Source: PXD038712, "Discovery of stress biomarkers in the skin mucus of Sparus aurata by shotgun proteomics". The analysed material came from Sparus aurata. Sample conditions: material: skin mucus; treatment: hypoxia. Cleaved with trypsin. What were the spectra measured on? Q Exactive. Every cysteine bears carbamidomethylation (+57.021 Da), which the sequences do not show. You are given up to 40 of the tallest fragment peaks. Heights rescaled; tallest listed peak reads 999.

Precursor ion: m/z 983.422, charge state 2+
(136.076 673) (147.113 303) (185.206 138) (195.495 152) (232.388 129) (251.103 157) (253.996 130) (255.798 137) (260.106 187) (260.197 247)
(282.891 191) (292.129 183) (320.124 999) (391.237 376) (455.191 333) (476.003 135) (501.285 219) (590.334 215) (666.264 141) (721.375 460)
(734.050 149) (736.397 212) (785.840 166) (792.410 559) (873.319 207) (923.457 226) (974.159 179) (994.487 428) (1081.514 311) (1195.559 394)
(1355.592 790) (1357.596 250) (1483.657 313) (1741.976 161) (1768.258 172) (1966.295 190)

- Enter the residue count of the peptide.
  Peptide length = 17 residues.

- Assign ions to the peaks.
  {"y1 +K": 147.113, "y2 +L": 260.197, "y3 +M": 391.237, "y5 +AQ": 590.334, "y6 +M": 721.375, "y7 +A": 792.410, "y8 +M": 923.457, "y9 +A": 994.487, "y10 +S": 1081.514, "y11 +N": 1195.559, "y12 +C": 1355.592, "y13 +Q": 1483.657, "b3 +FGD": 320.124, "y4-18": 501.285, "a3": 292.129, "int(QM)": 260.106, "immonium Y": 136.076}

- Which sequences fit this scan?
  FGDYQCNSAMAMAQMLK (confident)

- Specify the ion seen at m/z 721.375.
  The signal at m/z 721.375 corresponds to y6, namely the last 6 residues (MAQMLK), charge 1+.